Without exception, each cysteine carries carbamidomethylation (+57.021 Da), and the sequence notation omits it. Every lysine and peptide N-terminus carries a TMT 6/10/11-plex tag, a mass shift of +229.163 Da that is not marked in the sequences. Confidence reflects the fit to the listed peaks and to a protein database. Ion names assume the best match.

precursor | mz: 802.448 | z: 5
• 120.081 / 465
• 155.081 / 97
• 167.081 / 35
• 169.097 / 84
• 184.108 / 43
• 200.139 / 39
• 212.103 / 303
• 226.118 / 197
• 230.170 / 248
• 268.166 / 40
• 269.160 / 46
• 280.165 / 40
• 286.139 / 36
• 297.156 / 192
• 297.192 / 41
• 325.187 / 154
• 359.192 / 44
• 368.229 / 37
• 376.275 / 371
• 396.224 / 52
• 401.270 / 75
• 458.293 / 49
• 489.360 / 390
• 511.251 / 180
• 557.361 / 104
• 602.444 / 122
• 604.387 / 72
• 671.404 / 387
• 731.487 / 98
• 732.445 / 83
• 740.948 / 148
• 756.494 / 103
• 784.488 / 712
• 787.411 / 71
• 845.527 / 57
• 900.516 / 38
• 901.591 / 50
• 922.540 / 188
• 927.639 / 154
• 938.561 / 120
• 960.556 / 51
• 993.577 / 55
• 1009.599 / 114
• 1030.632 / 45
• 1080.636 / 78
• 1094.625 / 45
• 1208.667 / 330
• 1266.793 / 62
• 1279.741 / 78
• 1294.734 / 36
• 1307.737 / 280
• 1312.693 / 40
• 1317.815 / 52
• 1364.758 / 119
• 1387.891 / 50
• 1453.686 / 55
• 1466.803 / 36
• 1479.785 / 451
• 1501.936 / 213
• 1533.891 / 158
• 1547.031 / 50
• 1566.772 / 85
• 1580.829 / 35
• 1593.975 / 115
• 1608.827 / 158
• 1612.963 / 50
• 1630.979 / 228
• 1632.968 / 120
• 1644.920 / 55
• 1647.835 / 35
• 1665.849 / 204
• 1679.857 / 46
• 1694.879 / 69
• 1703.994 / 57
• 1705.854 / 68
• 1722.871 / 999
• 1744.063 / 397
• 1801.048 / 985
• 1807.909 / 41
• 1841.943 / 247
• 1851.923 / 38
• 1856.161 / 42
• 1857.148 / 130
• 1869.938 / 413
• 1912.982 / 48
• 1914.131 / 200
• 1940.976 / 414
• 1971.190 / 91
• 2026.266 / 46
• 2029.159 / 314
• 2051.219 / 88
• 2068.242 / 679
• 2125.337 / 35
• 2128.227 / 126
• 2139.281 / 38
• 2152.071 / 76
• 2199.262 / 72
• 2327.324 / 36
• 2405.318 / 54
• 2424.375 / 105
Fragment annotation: y(1) +K 376.275; y(2) +L 489.360; y(3) +L 602.444; y(4) +E 731.487; y(6) +GL 901.591; y(7) +E 1030.632; y(8) +K 1387.891; y(9) +N 1501.936; y(10) +E 1630.979; y(11) +L 1744.063; y(12) +I 1857.148; y(13) +N 1971.190; y(14) +P 2068.242; y(15) +A 2139.281; b(4) 922.540; b(5) +A 993.577; b(6) +T 1094.625; b(7) +N 1208.667; b(8) +V 1307.737; b(9) +G 1364.758; b(10) +D 1479.785; b(11) +E 1608.827; b(12) +G 1665.849; b(13) +G 1722.871; b(14) +F 1869.938; b(15) +A 1940.976; b(17) +PN 2152.071; y(10)-H2O 1612.963; y(14)-NH3 2051.219; b(12)-H2O 1647.835; b(13)-NH3 1705.854; b(14)-H2O 1851.923; b(26)-H2O^2 1694.879; a(8) 1279.741; a(11) 1580.829; a(14) 1841.943; a(15) 1912.982; internal AP 169.097; internal PN-CO 184.108; internal PN 212.103; internal PNI 325.187; internal APNI 396.224; immonium F 120.081; intact tag 230.170
Leading candidate: YGKDATNVGDEGGFAPNILENKEGLELLK (0.99)
Explained intensity: 57%
Neutral mass: 4007.204 Da
Residues whose order the peaks leave open: Y1-D4, G24-L25

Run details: Sample species: Homo sapiens. The sample: material: esophageal biopsy; multiplexed: Barrett's esophagus, paired adjacent normal and non-Barrett's control biopsies. The digestion used trypsin. These spectra were measured on Q Exactive HF-X. Fragment m/z values are singly charged equivalents where a charge could be assigned, and as recorded otherwise.